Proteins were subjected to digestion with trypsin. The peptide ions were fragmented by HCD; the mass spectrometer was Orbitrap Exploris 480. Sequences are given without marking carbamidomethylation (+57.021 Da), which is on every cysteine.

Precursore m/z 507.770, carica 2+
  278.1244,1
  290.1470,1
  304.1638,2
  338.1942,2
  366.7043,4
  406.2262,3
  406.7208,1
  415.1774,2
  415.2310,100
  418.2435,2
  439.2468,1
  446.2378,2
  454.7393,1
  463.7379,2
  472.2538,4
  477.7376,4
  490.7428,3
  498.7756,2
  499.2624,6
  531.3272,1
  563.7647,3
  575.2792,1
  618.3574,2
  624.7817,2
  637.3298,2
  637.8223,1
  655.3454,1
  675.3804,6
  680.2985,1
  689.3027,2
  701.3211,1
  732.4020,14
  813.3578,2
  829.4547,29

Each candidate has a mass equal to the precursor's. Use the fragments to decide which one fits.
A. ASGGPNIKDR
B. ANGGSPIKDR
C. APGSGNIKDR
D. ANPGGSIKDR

The answer is ANPGGSIKDR, option D.

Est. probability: 0.99
Interpreted peaks: 290.1470 -> y2, 338.1942 -> y6^2+, 366.7043 -> y7^2+, 406.2262 -> y8-H2O^2+, 406.7208 -> y8-NH3^2+, 415.2310 -> y8^2+, 418.2435 -> y3, 463.7379 -> y9-NH3^2+, 472.2538 -> y9^2+, 499.2624 -> p-NH3^2+, 531.3272 -> y4, 618.3574 -> y5, 675.3804 -> y6, 732.4020 -> y7, 829.4547 -> y8